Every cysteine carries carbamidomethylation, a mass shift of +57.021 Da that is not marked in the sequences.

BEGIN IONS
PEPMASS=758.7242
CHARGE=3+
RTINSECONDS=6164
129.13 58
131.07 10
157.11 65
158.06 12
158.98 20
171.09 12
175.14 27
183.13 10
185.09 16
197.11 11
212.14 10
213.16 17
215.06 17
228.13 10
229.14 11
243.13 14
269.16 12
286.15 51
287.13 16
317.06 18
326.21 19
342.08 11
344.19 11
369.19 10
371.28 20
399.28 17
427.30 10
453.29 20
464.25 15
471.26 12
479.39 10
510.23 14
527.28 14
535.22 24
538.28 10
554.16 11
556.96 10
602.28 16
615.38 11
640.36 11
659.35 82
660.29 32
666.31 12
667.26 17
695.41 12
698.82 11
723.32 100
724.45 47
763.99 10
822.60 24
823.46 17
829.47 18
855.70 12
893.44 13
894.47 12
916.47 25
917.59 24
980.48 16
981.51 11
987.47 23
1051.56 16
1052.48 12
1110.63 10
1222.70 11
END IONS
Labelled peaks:
175.14: y1 +R
317.06: y3 +AA
464.25: y4 +M(ox)
535.22: y5 +A
666.31: y6 +M
723.32: y7 +G
893.44: y9 +AV
980.48: y10 +S
1051.56: y11 +A
157.11: b2 +GV
286.15: b3 +E
399.28: b4 +I
1110.63: b12
228.13: y2-H2O
229.14: y2-NH3
640.36: b7-H2O
129.13: a2
371.28: a4
724.45: y7 M+1
981.51: y10 M+1
1052.48: y11 M+1
ID: GVEITTGPLGQGLASAVGMAM(ox)AAR
Match probability: 0.98
Modified residues: oxidation on M21; Precursor mass error: -0.0 ppm; Bond coverage: 13 of 23; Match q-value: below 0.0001; Source protein: Transketolase (tkt, A0QWY0); Observed mass: 2273.151 Da

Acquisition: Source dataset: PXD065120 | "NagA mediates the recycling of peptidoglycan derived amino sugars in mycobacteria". The sample originates from Mycolicibacterium smegmatis. Sample details: material: whole cells; medium: Middlebrook 7H9; time: mid-exponential phase (OD600 0.8); genotype: wild type. Proteolysis was carried out with trypsin. These spectra were measured on Orbitrap Fusion. Fragment m/z values are accurate only to about 0.5.